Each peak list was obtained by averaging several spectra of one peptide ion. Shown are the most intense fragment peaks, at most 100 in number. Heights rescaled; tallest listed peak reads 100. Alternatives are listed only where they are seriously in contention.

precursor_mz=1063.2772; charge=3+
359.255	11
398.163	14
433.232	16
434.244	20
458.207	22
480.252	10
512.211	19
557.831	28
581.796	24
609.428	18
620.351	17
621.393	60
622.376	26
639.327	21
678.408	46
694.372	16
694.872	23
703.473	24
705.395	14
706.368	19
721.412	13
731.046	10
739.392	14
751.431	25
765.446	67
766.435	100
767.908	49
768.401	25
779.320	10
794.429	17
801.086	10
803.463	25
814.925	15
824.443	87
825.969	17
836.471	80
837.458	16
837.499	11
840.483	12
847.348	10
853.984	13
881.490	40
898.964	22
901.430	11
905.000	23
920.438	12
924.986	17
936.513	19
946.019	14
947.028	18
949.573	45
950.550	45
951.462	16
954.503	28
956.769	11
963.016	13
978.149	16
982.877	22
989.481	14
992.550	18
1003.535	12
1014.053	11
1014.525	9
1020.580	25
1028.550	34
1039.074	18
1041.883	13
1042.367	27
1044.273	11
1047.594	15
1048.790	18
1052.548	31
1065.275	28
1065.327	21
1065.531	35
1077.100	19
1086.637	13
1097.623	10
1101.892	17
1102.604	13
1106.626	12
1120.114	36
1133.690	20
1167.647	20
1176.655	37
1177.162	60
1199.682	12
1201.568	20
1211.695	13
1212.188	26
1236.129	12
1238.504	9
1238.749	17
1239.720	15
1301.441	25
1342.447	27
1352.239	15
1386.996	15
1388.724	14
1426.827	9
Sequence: VTANNKESGLFILFLLFFAIIASGYVLVK, 90%
Mods: none | Backbone bonds with an ion: 13 of 28 | Residues the ladder does not order: V1-G9, F11-L13, L16-F17, A19-I20, Y25-V26, L27-K29
Identified fragments: y3 359.26, internal GYVL 433.23, y5 621.39, y6 678.41, b13^2+ 694.37, b13^2+ iso1 694.87, y13-H2O^2+ 705.40, b7-H2O 739.39, y7 765.45, b14^2+ 767.91, b14^2+ iso1 768.40, b15^2+ 824.44, y8 836.47, b9 901.43, b17-NH3^2+ 946.02, y9 949.57, b17^2+ 954.50, b10 1014.53, b20^2+ 1120.11, y11 1133.69, b21-H2O^2+ 1167.65, b21^2+ 1176.66, b21^2+ iso1 1177.16, b22^2+ 1212.19

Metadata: Organism(s): Zea mays. Precursor fragmentation: CID.